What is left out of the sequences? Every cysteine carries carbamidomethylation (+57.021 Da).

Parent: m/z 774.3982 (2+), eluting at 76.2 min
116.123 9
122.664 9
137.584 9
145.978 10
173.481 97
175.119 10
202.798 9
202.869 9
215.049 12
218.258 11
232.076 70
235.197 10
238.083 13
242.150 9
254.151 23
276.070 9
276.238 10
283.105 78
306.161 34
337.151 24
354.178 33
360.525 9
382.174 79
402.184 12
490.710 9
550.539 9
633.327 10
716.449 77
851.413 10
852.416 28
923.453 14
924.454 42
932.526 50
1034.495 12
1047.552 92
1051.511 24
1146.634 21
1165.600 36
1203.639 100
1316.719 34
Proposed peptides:
- ACLGVDSEPLFIAR: 99%
Elemental formula: C68H110N18O21S
Calculated monoisotopic mass: 1546.7814 Da
Mass error: +0.3 ppm
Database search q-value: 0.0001
Taxon: Nitratidesulfovibrio vulgaris
Observed mass: 1546.782 Da
Order not shown by the fragments: A1-C2, S7-E8, P9-A13
Ion assignments:
116.123 9 none
122.664 9 none
137.584 9 none
145.978 10 none
173.481 97 none
175.119 10 y1
202.798 9 none
202.869 9 none
215.049 12 none
218.258 11 none
232.076 70 b2
235.197 10 none
238.083 13 none
242.150 9 none
254.151 23 none
276.070 9 none
276.238 10 none
283.105 78 none
306.161 34 none
337.151 24 none
354.178 33 none
360.525 9 none
382.174 79 none
402.184 12 b4
490.710 9 none
550.539 9 none
633.327 10 none
716.449 77 y6
851.413 10 none
852.416 28 none
923.453 14 none
924.454 42 none
932.526 50 y8
1034.495 12 none
1047.552 92 y9
1051.511 24 none
1146.634 21 y10
1165.600 36 none
1203.639 100 y11
1316.719 34 y12

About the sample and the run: organism=Nitratidesulfovibrio vulgaris str. Hildenborough. The sample: strain: Hildenborough DSM 644; material: whole cell pellet; treatment: no sulfamethoxazole; dose: 0 µM; medium: hydrogen, acetate, sulfate; time: day 31, late stationary phase; extract: tryptic digest of crude extract. Proteins were subjected to digestion with trypsin. Precursors were fragmented using HCD; instrument: Orbitrap Fusion.